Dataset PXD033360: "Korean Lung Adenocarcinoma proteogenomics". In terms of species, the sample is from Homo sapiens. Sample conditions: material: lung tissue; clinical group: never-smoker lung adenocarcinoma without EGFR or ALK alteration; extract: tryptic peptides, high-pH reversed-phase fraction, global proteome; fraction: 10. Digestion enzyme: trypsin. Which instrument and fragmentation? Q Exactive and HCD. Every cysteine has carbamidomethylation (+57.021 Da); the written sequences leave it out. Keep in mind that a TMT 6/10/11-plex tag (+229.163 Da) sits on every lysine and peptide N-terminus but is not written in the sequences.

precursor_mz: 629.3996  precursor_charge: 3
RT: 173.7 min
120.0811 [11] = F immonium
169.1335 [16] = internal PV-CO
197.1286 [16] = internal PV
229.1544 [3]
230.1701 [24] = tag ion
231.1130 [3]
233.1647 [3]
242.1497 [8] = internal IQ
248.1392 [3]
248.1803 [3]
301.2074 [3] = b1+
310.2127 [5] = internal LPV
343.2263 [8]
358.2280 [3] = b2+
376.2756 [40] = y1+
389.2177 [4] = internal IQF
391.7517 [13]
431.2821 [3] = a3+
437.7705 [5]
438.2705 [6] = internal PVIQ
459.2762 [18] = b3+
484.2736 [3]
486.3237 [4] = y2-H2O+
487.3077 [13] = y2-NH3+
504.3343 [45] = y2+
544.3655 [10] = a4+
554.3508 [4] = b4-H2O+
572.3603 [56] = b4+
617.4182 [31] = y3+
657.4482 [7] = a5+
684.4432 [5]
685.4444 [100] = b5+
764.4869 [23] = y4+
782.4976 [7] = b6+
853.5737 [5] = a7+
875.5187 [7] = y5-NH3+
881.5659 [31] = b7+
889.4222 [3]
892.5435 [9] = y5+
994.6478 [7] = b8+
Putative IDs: {"AGTLLPVIQFLQK": "very high"}
Monoisotopic mass: 1885.1807 Da; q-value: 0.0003; Source protein: Periodic tryptophan protein 2 homolog (PWP2, Q15269); Location: 838-850; Taxon: Homo sapiens; Order not shown by the fragments: none